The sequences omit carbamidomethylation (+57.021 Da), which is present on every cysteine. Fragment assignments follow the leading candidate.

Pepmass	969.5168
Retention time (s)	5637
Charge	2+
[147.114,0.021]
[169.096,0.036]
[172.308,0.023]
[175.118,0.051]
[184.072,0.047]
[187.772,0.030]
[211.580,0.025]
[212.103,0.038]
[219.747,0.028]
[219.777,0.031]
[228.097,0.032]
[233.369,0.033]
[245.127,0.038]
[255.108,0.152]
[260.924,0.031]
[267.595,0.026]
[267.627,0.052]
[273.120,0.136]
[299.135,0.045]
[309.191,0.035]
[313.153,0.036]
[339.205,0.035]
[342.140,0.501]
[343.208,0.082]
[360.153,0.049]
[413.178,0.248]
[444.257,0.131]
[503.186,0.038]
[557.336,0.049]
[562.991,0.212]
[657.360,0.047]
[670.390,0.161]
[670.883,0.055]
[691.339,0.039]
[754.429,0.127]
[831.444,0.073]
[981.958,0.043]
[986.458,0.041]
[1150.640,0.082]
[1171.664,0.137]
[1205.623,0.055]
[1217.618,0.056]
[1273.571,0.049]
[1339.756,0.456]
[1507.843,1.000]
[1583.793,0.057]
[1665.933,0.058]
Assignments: 169.096 internal AP; 175.118 y1; 184.072 b2-H2O; 245.127 a3; 255.108 b3-H2O; 273.120 b3; 342.140 b4-H2O; 343.208 y3; 360.153 b4; 413.178 b5-H2O; 444.257 y4; 557.336 y5; 670.390 y13++; 754.429 y15++; 1171.664 y11; 1339.756 y13; 1507.843 y15; 1665.933 y17
Hits:
* (+43.01)-ASASAPAPASATEILLTPAR - 0.90
PTMs: carbamylation on the N-terminus
Error: -1.4 ppm
Matched intensity: 72%
Cleavages seen: 9 of 19
From protein: Integral membrane protein 2C (ITM2C, Q9NQX7)
Position in protein: 21-40
Organism: Homo sapiens

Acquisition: This one is from Homo sapiens. Sample details: strain: NB4; material: cells; medium: RPMI-1640; method: label-free nanoLC-MS/MS, Q Exactive, Top10 HCD. Enzymatic digestion was performed using trypsin. Note that fragmentation was by HCD.